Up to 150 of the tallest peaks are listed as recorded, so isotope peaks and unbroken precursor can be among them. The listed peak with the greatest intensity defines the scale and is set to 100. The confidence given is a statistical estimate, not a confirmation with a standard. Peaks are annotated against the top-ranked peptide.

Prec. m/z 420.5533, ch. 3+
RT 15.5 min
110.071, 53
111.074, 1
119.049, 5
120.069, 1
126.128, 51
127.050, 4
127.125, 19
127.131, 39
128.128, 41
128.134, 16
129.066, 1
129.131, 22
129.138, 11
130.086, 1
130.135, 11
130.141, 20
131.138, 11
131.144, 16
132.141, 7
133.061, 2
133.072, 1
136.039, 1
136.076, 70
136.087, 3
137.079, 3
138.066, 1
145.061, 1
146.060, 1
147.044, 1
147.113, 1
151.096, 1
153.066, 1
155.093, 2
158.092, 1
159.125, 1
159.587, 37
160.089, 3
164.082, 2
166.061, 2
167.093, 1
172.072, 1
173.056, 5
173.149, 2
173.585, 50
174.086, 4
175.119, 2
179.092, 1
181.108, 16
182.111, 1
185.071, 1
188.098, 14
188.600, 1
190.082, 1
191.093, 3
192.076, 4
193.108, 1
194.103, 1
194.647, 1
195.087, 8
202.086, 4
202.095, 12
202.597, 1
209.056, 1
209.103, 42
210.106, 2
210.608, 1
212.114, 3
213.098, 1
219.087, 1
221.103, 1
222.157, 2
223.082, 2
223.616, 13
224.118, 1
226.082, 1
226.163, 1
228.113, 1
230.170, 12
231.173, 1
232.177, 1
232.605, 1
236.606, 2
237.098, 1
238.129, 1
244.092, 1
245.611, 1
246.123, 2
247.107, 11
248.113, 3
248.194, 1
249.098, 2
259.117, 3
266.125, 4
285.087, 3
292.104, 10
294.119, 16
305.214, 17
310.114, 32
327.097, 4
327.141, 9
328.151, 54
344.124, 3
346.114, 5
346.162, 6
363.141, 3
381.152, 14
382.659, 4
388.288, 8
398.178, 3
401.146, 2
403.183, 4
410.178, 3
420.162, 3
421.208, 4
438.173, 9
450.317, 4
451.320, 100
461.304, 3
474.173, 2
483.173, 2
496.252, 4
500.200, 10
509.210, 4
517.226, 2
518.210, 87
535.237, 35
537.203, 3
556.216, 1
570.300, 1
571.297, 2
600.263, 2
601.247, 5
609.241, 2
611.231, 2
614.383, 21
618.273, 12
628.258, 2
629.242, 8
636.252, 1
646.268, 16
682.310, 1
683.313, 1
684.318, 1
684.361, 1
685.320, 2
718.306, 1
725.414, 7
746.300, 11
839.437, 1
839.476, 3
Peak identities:
y1 +K(tmtpro) 451.320
y1++ 226.163
y2 +Y 614.383
b2 +HA 209.103
b3 +H 346.162
b3++ 173.585
b4 +G 403.183
b4++ 202.095
b5 +D 518.210
b6 +Q 646.268
y3-NH3 725.414
b2-H2O 191.093
b3-H2O 328.151
b5-H2O 500.200
b6-H2O 628.258
b6-NH3 629.242
a2 181.108
a6 618.273
int(GD-CO) 145.061
int(HG-CO) 167.093
int(GD) 173.056
int(HG) 195.087
int(DQ) 244.092
int(AHG) 266.125
int(HGD) 310.114
int(AHGD) 381.152
int(HGDQ) 438.173
H immonium 110.071
Y immonium 136.076
whole tag 305.214
reporter 126.128
reporter 127.125
reporter 127.131
reporter 128.128
reporter 128.134
reporter 129.131
reporter 129.138
reporter 130.135
reporter 130.141
reporter 131.138
reporter 131.144
reporter 132.141
H immonium isotope 111.074
Y immonium isotope 137.079
b3++ isotope 174.086
a2 isotope 182.111
b4++ isotope 202.597
b2 isotope 210.106
Rank 1: HAHGDQYK(tmtpro)
ID confidence: 99%
Runners-up: none close
PTMs: a TMTpro tag on K8
Formula: C49[13C]7H83N15[15N]2O16
Theoretical neutral mass: 1258.6379 Da
Mass error: +0.1 ppm
Explained intensity: 73%
Bonds covered: 6 of 7
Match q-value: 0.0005
Source protein: Isocitrate dehydrogenase [NADP], mitochondrial (Idh2, P54071)
Precursor neutral mass: 1258.638 Da
Order taken from the database: H1-A2

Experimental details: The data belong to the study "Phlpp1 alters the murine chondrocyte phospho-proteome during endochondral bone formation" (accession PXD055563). The sample was sourced from Mus musculus. Conditions of this sample: material: chondrocytes; extract: total protein (unenriched); fraction: 11. Peptides were produced with trypsin as the protease. Acquired on Orbitrap Fusion Lumos.